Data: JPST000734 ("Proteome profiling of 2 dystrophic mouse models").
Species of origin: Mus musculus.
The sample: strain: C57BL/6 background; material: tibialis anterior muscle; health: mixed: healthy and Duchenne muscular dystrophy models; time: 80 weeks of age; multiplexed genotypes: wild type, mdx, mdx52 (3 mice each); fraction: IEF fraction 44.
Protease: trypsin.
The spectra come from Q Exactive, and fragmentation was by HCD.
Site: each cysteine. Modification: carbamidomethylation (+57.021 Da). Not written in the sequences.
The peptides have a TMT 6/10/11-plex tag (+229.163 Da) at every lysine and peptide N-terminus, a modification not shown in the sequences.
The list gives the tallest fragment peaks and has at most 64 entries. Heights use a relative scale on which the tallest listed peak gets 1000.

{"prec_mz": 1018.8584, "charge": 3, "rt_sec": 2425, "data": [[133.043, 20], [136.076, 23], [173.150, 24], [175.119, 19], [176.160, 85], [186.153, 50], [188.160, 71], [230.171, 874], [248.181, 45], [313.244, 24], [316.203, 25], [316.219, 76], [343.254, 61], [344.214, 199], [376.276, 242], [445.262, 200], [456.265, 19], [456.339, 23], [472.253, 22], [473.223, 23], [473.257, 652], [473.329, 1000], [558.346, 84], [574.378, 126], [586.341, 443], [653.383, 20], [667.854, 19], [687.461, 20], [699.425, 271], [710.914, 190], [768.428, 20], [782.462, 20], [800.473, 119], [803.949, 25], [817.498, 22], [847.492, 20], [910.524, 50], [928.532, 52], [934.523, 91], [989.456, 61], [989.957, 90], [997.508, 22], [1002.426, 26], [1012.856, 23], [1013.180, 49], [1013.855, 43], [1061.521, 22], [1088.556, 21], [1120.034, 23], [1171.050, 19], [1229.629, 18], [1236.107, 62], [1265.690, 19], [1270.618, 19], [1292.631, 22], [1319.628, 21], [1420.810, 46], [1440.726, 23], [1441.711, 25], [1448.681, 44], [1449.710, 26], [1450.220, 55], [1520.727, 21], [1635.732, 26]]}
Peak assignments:
| m/z | ion |
|---|---|
| 376.28 | y1 |
| 473.33 | y2 |
| 574.38 | y3 |
| 687.46 | y4 |
| 847.49 | y5 |
| 934.52 | y6 |
| 710.91 | y8^2 |
| 768.43 | y9^2 |
| 803.95 | y10^2 |
| 344.21 | b1 |
| 473.26 | b2 |
| 586.34 | b3 |
| 699.43 | b4 |
| 800.47 | b5 |
| 928.53 | b6 |
| 1088.56 | b7 |
| 1319.63 | b9 |
| 1448.68 | b10 |
| 782.46 | b5-H2O |
| 910.52 | b6-H2O |
| 316.22 | a1 |
| 445.26 | a2 |
| 558.35 | a3 |
| 1012.86 | parent-H2O^3 |
| 1013.18 | parent-NH3^3 |
| 133.04 | immonium C(cam) |
| 230.17 | whole tag |
Hits:
  NEILTQCCAEADKESCLTPK | confident, 99%
PTMs: only the fixed ones | Chemical formula: C119[13C]12H219N30[15N]3O43S3 | Error: +3.1 ppm | Share of listed intensity explained: 80% | Bond coverage: 17 of 19 | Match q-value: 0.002 | Source protein: Albumin (Alb, P07724) | Protein positions: 186-205 | Protein's organism: Mus musculus | Peptide ends: one end was not made by the enzyme